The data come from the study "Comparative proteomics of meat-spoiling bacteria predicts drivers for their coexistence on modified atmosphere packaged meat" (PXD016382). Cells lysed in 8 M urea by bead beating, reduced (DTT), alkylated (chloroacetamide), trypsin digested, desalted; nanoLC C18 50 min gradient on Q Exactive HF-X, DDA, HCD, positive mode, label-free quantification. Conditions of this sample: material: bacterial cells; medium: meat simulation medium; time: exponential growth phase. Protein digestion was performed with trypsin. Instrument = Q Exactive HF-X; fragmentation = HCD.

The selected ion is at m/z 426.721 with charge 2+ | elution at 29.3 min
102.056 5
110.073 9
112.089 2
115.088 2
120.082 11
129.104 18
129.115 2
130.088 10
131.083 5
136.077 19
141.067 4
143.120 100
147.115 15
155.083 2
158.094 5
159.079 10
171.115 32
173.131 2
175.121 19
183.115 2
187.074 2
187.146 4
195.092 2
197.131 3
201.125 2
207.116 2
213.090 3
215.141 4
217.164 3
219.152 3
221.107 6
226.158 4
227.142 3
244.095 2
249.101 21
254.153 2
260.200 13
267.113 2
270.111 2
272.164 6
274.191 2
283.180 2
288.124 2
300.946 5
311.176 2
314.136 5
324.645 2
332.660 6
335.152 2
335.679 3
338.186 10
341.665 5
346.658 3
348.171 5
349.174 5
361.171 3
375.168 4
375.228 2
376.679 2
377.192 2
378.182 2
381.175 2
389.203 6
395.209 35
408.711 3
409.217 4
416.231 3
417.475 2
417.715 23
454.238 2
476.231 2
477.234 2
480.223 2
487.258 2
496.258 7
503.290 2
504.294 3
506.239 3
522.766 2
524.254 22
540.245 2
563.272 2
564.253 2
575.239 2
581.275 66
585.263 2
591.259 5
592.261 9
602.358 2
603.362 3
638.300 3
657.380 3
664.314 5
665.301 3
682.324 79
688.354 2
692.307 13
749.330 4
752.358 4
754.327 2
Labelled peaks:
imm(E)	102.056
imm(R-NH3)	112.089
imm(R)	129.115
internal TG-CO	131.083
imm(Y)	136.077
internal TG-H2O	141.067
a2	143.120
y1-NH3	158.094
internal TG	159.079
b2	171.115
y1	175.121
internal GE	187.074
internal LT-CO	187.146
internal LT-H2O	197.131
internal LT	215.141
internal GEG	244.095
b3-H2O	254.153
internal TGE-H2O	270.111
b3	272.164
internal TGE	288.124
b4-H2O	311.176
y6-H2O^2	332.660
y2	338.186
y6^2	341.665
y3-NH3	378.182
y7-H2O^2	389.203
y3	395.209
precursor-H2O^2	417.715
y4-H2O	506.239
y4	524.254
y5-NH3	564.253
y5	581.275
y6-H2O	664.314
y6-NH3	665.301
y6	682.324
Putative peptide: GLTGEGYR, 99%
Cleavages seen: 6 of 7
Neutral mass: 851.427 Da